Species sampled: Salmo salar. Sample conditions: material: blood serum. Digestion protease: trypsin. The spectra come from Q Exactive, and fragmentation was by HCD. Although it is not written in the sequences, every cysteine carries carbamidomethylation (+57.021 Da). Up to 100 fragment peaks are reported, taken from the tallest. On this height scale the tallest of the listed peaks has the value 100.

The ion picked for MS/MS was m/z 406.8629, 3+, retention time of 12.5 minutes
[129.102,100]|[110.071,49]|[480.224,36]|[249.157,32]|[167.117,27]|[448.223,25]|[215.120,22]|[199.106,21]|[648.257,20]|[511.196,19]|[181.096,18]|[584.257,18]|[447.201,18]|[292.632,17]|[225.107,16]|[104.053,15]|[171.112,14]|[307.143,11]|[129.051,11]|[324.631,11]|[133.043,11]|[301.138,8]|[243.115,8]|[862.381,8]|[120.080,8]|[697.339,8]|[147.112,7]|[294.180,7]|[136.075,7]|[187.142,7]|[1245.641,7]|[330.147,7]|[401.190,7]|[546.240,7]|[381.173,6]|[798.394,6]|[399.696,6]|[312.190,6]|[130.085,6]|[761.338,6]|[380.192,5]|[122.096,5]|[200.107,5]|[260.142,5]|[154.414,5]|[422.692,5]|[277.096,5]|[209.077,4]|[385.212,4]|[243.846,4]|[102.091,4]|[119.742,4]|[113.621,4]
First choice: KMPTIHGM[Oxidation]CK
How sure: 99%
Modifications: oxidation on M8 | Formula: C50H87N15O14S3 | Calculated mass: 1217.5719 Da | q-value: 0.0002 | Precursor neutral mass: 1217.567 Da | Stretches of unproven order: K1-M2, G7-M8
Ions assigned: 104.053 = immonium M, 110.071 = immonium H, 129.102 = y1-H2O+, 130.085 = y1-NH3+, 133.043 = immonium C(cam), 147.112 = y1+, 243.115 = b2-NH3+, 260.142 = b2+, 292.632 = y5-CH4SO++, 294.180 = PTI-H2O internal, 307.143 = y2+, 312.190 = PTI internal, 324.631 = y5++, 330.147 = MPT internal, 381.173 = y6++, 401.190 = prec-NH3+++, 422.692 = y7-H2O++, 447.201 = y4-CH4SO+, 448.223 = y8-CH4SO++, 480.224 = y8++, 511.196 = y4+, 584.257 = y5-CH4SO+, 648.257 = y5+, 697.339 = y6-CH4SO+, 761.338 = y6+, 862.381 = y7+